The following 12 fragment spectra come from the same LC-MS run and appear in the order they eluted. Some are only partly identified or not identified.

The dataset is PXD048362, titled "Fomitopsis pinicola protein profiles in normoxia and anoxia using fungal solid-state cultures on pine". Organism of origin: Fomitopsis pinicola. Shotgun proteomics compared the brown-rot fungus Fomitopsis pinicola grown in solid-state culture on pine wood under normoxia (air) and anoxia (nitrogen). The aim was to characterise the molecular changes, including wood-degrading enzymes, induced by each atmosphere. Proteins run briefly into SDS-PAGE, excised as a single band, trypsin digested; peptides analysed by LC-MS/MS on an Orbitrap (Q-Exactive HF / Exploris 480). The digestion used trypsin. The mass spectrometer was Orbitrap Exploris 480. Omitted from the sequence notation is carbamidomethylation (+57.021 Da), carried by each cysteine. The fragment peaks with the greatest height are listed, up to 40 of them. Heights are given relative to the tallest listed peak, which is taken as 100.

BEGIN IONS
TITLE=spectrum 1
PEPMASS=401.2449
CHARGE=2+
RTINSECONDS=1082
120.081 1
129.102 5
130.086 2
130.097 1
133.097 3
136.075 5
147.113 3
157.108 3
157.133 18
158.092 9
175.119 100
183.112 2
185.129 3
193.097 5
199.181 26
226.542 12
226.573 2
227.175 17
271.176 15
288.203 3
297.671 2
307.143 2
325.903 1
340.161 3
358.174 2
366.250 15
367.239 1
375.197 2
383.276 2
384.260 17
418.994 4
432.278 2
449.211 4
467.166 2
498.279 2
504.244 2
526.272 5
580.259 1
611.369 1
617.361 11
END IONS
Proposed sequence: no peptide assigned
Measured neutral mass: 800.475 Da

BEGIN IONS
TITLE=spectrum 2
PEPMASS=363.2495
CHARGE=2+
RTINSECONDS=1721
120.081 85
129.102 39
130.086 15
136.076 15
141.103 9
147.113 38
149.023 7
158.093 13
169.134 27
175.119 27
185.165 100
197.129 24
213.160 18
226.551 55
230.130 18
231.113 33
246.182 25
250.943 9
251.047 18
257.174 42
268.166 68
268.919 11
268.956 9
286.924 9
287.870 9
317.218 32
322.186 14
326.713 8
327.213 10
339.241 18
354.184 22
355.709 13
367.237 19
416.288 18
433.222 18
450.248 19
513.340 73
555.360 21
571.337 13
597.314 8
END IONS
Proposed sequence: VLPVAVK
Confidence in the match: 90%
Other contenders: none close
PTMs: none; Theoretical neutral mass: 724.4847 Da; Precursor mass error: -0.4 ppm; Explained intensity: 47%; Bond coverage: 5 of 6; Measured neutral mass: 724.484 Da; Order not shown by the fragments: V1-L2
Assigned peaks: 129.102: y1-H2O+, 130.086: y1-NH3+, 147.113: y1+, 185.165: a2+, 213.160: b2+, 246.182: y2+, 257.174: y5++, 268.166: int. PVA, 317.218: y3+, 367.237: int. PVAV, 416.288: y4+, 513.340: y5+

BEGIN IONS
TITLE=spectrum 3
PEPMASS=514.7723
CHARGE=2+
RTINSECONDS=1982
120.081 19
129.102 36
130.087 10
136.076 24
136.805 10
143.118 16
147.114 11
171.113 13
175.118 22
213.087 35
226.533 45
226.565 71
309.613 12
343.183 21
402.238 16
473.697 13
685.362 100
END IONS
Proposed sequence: no confident match
Measured neutral mass: 1027.530 Da

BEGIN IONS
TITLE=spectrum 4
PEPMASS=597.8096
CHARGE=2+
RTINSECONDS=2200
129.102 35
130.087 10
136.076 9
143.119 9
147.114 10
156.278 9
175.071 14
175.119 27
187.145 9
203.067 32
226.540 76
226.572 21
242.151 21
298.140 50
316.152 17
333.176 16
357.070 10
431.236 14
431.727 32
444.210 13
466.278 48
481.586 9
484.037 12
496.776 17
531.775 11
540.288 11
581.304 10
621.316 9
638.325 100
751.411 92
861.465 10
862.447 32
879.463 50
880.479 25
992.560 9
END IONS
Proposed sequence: not identified
Measured neutral mass: 1193.605 Da

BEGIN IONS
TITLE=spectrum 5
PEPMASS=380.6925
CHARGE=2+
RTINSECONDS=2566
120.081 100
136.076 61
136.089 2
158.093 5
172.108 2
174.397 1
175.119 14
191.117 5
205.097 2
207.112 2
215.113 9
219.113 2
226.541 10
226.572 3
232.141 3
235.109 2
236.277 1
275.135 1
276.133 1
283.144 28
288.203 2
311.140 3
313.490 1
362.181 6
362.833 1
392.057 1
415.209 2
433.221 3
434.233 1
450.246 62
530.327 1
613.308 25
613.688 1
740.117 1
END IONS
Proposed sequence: no peptide assigned
Measured neutral mass: 759.370 Da

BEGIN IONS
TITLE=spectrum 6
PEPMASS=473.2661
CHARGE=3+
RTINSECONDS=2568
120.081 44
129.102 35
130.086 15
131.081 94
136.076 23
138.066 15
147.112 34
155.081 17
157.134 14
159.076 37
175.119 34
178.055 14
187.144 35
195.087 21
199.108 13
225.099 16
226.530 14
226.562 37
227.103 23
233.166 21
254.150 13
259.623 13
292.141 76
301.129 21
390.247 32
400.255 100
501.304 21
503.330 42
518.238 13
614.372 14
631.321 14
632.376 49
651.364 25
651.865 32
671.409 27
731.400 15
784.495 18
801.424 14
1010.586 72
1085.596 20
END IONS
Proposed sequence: unknown
Measured neutral mass: 1416.776 Da
Seems to contain ions of: LPGHPELGLTPGVK, charge 3, m/z 472.27; its peaks: 147.112: y1+, 400.255: y4+, 501.304: y5+, 631.321: b6+, 671.409: y7+, 784.495: y8+, 801.424: b8+, 1010.586: y10+

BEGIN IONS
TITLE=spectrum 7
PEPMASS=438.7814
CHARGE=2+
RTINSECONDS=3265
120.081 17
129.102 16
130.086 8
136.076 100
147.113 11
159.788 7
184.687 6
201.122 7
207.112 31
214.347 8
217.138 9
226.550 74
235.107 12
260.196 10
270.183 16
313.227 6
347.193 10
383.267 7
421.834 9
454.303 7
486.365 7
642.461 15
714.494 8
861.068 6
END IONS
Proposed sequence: YAGVLILK
Confidence in the match: 75%
Other contenders: none close
Measured neutral mass: 875.548 Da
Assigned peaks: 129.102: y1-H2O+, 130.086: y1-NH3+, 136.076: immonium Y, 147.113: y1+, 207.112: a2+, 235.107: b2+, 260.196: y2+, 270.183: int. GVL, 383.267: int. GVLI, 486.365: y4+, 642.461: y6+

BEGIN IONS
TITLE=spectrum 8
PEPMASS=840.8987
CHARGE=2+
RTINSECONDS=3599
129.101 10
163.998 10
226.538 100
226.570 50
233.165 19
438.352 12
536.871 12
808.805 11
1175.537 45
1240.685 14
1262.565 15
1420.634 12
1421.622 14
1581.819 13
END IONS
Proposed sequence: IFGTSPEMIDTAENR
Confidence in the match: 60%
Other contenders: none close
Measured neutral mass: 1679.783 Da
Assigned peaks: 233.165: a2+, 1175.537: y10+, 1262.565: y11+, 1420.634: y13+

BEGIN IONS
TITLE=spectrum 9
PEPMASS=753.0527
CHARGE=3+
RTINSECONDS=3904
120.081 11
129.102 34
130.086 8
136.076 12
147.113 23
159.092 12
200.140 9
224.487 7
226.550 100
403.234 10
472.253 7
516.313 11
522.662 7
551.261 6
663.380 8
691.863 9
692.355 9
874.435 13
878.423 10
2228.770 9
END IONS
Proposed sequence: KAYFTTYPGVWHQGDFIVK
Confidence in the match: 90%
Other contenders: none close
PTMs: none; Theoretical neutral mass: 2256.1368 Da; Precursor mass error: -0.2 ppm; Explained intensity: 44%; Bond coverage: 5 of 18; Measured neutral mass: 2256.136 Da; Order not shown by the fragments: K1-A2, Y3-F4, T5-Y7, P8-W11, H12-V18
Assigned peaks: 120.081: immonium F, 129.102: y1-H2O+, 130.086: y1-NH3+, 136.076: immonium Y, 147.113: y1+, 159.092: immonium W, 200.140: b2+, 472.253: y8++, 691.863: y12++, 874.435: y15++

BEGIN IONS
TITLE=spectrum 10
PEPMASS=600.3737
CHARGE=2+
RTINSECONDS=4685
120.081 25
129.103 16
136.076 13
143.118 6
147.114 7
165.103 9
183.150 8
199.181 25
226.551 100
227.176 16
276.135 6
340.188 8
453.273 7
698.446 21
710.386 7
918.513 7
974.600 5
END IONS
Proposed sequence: LLFQPEIIVK
Confidence in the match: 85%
Other contenders: none close
PTMs: none; Theoretical neutral mass: 1198.7325 Da; Precursor mass error: +0.3 ppm; Explained intensity: 46%; Bond coverage: 3 of 9; Measured neutral mass: 1198.733 Da; Order not shown by the fragments: F3-Q4, P5-V9
Assigned peaks: 120.081: immonium F, 129.103: y1-H2O+, 147.114: y1+, 199.181: a2+, 227.176: b2+, 340.188: int. PEI, 453.273: int. PEII, 698.446: y6+, 710.386: b6-H2O+

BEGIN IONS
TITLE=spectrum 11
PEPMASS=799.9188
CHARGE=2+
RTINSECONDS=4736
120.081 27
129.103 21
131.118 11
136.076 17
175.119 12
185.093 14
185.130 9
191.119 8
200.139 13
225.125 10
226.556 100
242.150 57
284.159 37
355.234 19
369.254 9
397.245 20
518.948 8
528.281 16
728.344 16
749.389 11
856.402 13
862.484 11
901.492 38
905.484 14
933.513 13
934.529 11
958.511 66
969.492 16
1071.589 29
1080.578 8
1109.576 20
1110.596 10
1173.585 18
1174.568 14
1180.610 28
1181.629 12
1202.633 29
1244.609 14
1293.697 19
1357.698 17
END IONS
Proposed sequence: LQLAGFLQGSM[+15.9949]YVR
Confidence in the match: 90%
Other contenders: none close
PTMs: oxidation on M11; Theoretical neutral mass: 1597.8286 Da; Precursor mass error: -3.5 ppm; Explained intensity: 38%; Bond coverage: 7 of 13; Measured neutral mass: 1597.823 Da; Order not shown by the fragments: L1-Q2, G5-F6, G9-V13
Assigned peaks: 120.081: immonium F, 136.076: immonium Y, 175.119: y1+, 225.125: b2-NH3+, 242.150: b2+, 355.234: b3+, 728.344: y6+, 856.402: y7+, 905.484: y8-CH4SO+, 969.492: y8+, 1109.576: y10-CH4SO+, 1173.585: y10+, 1180.610: y11-CH4SO+, 1244.609: y11+, 1293.697: y12-CH4SO+, 1357.698: y12+
Likely interfering peptide: SPVIMIGPGTGVAPFR, charge 2, m/z 799.94; its peaks: 185.093: b2+, 284.159: b3+, 397.245: b4+, 901.492: y9+, 958.511: y10+, 1202.633: y12+

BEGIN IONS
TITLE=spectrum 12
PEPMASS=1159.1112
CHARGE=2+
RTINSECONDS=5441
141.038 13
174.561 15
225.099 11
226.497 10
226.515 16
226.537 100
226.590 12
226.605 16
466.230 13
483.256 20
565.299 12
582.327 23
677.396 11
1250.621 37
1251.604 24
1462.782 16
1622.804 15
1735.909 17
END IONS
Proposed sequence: TGPNLVICVLPEGATDVYTAVK
Confidence in the match: 60%
Other contenders: none close
Measured neutral mass: 2316.208 Da
Assigned peaks: 466.230: b5-NH3+, 483.256: b5+, 565.299: b6-NH3+, 582.327: b6+, 677.396: b7-H2O+, 1250.621: y12+, 1462.782: y14+, 1622.804: y15+, 1735.909: y16+